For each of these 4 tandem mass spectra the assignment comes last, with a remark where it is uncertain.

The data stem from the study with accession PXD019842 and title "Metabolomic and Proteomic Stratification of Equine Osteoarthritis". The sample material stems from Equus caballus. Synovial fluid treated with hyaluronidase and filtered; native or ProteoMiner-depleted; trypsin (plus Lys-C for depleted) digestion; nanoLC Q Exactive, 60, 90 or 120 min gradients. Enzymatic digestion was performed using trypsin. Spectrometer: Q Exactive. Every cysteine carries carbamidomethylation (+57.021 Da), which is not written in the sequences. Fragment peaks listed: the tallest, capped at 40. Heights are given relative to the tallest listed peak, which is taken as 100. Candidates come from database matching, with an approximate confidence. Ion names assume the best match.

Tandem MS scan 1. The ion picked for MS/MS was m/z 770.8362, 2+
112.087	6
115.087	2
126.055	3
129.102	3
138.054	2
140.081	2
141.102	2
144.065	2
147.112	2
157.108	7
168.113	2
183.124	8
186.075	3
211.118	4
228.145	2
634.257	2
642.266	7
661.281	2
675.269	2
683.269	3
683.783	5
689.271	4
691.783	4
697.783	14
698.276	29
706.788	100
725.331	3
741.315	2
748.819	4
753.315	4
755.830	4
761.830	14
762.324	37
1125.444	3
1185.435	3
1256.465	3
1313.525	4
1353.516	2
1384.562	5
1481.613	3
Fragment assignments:
y1 +K	147.112
y10	1125.444
y12 +ST	1313.525
y13 +A	1384.562
b2 +RA	228.145
b13++	697.783
y1-H2O	129.102
y13-H2O++	683.783
b2-NH3	211.118
b13-NH3++	689.271
precursor-H2O++	761.830
precursor-NH3++	762.324
imm. R-NH3	112.087
Top candidate: RASTSSCVYSSGEK and a sodium ion in place of a proton (+21.982 Da), position not fixed by the fragments
ID confidence: toss-up

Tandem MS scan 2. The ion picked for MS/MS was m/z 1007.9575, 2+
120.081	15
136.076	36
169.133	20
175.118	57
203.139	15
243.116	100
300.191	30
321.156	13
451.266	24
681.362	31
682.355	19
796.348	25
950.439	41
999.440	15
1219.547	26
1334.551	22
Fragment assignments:
y1 +R	175.118
y3 +LY	451.266
y5 +TE	681.362
b7	796.348
b11	1334.551
y2-NH3	321.156
precursor-NH3++	999.440
imm. F	120.081
imm. Y	136.076
Top candidate: DSPVLFDFFEDTELYR with a sodium ion in place of a proton (+21.982 Da); the site is not settled
ID confidence: toss-up

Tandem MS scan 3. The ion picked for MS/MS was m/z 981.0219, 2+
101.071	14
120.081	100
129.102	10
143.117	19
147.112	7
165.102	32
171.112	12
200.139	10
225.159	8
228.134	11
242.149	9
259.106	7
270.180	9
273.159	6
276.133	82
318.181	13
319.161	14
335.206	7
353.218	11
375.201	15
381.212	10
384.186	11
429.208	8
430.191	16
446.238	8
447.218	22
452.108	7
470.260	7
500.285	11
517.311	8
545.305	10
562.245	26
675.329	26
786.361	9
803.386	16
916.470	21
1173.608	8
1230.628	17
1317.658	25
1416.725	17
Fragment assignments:
y1 +K	147.112
y3 +GD	319.161
y4 +Q	447.218
y5 +D	562.245
y6 +L	675.329
y7 +Q	803.386
y8 +L	916.470
y11 +GTV	1173.608
y12 +G	1230.628
y13 +S	1317.658
y14 +V	1416.725
b2 +GI	171.112
b3 +F	318.181
b4 +Q	446.238
b5 +V	545.305
y1-H2O	129.102
y4-NH3	430.191
y7-NH3	786.361
b4-NH3	429.208
a2	143.117
a5	517.311
internal-QV-CO	200.139
internal-QV	228.134
internal-LQ	242.149
internal-FQ	276.133
internal-FQV	375.201
internal-LQLD	470.260
imm. Q	101.071
imm. F	120.081
Top candidate: GIFQVVSGGTVLQLDQGDK
ID confidence: likely

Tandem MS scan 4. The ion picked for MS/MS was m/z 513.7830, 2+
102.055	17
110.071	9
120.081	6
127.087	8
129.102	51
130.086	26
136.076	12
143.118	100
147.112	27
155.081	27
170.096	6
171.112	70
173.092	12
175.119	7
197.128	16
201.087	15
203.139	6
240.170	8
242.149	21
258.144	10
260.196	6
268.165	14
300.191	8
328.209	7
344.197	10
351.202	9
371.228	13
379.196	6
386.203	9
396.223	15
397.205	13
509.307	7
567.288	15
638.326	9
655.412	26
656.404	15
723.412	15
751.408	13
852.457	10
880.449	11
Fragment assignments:
y1 +K	147.112
b5	638.326
b6 +L	751.408
b7 +E	880.449
y1-H2O	129.102
y1-NH3	130.086
y2-H2O	258.144
y3-H2O	371.228
a7	852.457
imm. E	102.055
imm. F	120.081
Top candidate: KFSQFLEK
ID confidence: toss-up